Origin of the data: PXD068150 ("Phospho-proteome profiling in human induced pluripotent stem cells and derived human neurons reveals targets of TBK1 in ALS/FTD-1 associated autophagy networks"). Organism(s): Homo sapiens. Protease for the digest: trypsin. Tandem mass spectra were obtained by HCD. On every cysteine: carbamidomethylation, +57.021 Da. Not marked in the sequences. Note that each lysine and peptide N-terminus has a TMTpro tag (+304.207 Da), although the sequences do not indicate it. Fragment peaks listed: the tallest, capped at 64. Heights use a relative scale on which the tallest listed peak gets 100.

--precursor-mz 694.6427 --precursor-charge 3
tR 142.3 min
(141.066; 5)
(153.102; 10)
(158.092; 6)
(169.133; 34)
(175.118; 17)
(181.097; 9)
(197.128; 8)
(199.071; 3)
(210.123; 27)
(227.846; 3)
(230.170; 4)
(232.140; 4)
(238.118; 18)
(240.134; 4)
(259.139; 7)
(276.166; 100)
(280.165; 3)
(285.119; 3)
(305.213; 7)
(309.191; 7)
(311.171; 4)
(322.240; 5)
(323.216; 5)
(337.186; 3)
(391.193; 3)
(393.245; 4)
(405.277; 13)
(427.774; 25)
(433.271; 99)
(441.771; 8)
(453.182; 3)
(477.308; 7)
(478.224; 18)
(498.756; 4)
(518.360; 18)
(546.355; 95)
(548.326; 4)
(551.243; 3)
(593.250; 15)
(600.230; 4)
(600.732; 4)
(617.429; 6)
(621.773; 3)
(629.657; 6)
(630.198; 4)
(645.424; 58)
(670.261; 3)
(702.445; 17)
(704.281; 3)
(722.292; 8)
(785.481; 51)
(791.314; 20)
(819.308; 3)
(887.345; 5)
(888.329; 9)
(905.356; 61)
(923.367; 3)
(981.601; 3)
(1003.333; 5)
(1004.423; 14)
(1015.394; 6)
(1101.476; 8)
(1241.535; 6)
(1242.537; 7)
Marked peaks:
y1 +R 175.118
y2 +T 276.166
y3 +D 391.193
y4 +S 478.224
y5 +D 593.250
y6 +E 722.292
y8 +NS[Phospho] 1003.333
y10++ +PV 600.230
b1 +Q 433.271
b2 +I 546.355
b3 +V 645.424
b4 +G 702.445
y1-NH3 158.092
y2-NH3 259.139
y6-H2O 704.281
y7-H3PO4 791.314
y8-H3PO4 905.356
y8-H3PO4++ 453.182
y9-H3PO4 1004.423
y10-H3PO4 1101.476
y10-H3PO4++ 551.243
y12-H3PO4++ 670.261
b5-H3PO4 785.481
b7-H3PO4 981.601
a1 405.277
a2 518.360
a3 617.429
PV-CO internal 169.133
PV internal 197.128
PVN internal 311.171
intact tag 305.213
y10++ 13C 600.732
Proposed peptide: QIVGT[Phospho]PVNS[Phospho]EDSDTR
Conf.: 99%
PTMs: phosphorylation on T5 and phosphorylation on S9
Bond coverage: 12 of 14
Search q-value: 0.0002
Neutral mass: 2080.906 Da
Residues the ladder does not order: P6-V7, N8-S9